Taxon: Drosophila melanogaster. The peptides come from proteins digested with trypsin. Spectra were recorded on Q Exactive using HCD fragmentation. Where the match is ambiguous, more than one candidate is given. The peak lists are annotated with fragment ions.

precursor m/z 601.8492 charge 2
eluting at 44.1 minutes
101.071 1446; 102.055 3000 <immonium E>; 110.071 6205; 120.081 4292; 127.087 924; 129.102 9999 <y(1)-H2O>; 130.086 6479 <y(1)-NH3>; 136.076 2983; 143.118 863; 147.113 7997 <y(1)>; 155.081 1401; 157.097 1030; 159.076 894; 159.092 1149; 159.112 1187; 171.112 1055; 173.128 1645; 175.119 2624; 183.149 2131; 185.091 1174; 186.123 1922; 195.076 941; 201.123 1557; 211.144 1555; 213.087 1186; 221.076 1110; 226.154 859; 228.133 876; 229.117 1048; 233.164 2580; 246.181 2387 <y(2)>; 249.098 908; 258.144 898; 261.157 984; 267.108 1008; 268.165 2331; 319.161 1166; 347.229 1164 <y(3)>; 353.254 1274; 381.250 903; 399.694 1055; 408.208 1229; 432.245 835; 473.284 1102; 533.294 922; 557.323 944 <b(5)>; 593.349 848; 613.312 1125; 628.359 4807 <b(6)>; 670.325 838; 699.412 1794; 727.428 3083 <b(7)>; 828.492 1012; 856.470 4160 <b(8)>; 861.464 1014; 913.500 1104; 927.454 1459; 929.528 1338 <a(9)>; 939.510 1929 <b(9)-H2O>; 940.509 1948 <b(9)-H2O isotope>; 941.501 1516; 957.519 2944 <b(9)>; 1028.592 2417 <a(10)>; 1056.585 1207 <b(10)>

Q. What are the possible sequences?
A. RGVMLAVETVK, secure